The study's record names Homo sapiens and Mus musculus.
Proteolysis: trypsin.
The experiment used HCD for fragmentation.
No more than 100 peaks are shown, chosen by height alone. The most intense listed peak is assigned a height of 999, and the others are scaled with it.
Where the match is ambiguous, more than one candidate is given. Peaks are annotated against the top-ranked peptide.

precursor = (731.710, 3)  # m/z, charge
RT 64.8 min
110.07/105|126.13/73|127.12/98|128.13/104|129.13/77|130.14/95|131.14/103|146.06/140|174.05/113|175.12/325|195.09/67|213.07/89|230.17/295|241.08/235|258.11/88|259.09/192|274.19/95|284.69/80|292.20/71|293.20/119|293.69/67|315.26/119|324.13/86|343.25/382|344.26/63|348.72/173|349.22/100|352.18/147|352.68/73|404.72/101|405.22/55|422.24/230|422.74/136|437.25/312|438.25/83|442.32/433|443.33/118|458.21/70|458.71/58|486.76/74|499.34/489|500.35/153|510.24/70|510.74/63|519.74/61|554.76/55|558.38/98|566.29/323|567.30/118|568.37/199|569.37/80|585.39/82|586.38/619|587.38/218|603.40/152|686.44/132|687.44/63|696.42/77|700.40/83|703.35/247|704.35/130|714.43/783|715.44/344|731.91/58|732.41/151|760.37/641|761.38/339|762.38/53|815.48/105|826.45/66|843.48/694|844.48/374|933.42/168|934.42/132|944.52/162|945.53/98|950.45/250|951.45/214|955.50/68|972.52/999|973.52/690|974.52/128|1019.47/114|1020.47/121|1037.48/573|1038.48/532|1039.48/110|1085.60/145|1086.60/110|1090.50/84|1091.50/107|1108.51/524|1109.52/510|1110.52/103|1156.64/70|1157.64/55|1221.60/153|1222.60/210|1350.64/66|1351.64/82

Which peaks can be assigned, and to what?
175.12,y1 +R
274.19,y2 +V
437.25,y3 +Y
566.29,y4 +E
703.35,y5 +H
352.18,y5++
760.37,y6 +G
950.45,y7 +W[Trp->Kynurenin]
1037.48,y8 +S
1108.51,y9 +A
554.76,y9++
1221.60,y10 +L
1350.64,y11 +E
343.25,b1 +[TMT6plex]-L
442.32,b2 +V
499.34,b3 +G
586.38,b4 +S
714.43,b5 +Q
843.48,b6 +E
972.52,b7 +E
1085.60,b8 +L
1156.64,b9 +A
933.42,y7-NH3
1019.47,y8-H2O
510.24,y8-H2O++
1090.50,y9-H2O
568.37,b4-H2O
696.42,b5-H2O
826.45,b6-NH3
955.50,b7-NH3
315.26,a1
558.38,a4
686.44,a5
815.48,a6
944.52,a7
195.09,int(GH)
241.08,int(EE-H2O)
258.11,int(QE)
259.09,int(EE)
324.13,int(GHE)
110.07,H immonium
230.17,tag ion
126.13,reporter
127.12,reporter
128.13,reporter
129.13,reporter
130.14,reporter
131.14,reporter
344.26,b1 isotope
352.68,y5++ isotope
438.25,y3 isotope
443.33,b2 isotope
500.35,b3 isotope
510.74,y8-H2O++ isotope
567.30,y4 isotope
569.37,b4-H2O isotope
587.38,b4 isotope
687.44,a5 isotope
704.35,y5 isotope
715.44,b5 isotope
761.38,y6 isotope
762.38,y6 2nd isotope
844.48,b6 isotope
934.42,y7-NH3 isotope
945.53,a7 isotope
951.45,y7 isotope
973.52,b7 isotope
974.52,b7 2nd isotope
1020.47,y8-H2O isotope
1038.48,y8 isotope
1039.48,y8 2nd isotope
1086.60,b8 isotope
1091.50,y9-H2O isotope
1109.52,y9 isotope
1110.52,y9 2nd isotope
1157.64,b9 isotope
1222.60,y10 isotope
1351.64,y11 isotope

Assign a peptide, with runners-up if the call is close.
[TMT6plex]-LVGSQEELASW[Trp->Kynurenin]GHEYVR
Confidence: very likely, 90%

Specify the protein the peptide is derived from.
26S proteasome non-ATPase regulatory subunit 2 (PSMD2, Q13200, Homo sapiens), residues 144 to 160; number of other genes with the same peptide: 1.

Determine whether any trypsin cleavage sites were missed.
There are none.

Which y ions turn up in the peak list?
y1, y2, y3, y4, y5, y6, y7, y8, y9, y10 and y11.

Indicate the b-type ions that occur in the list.
b1, b2, b3, b4, b5, b6, b7, b8 and b9.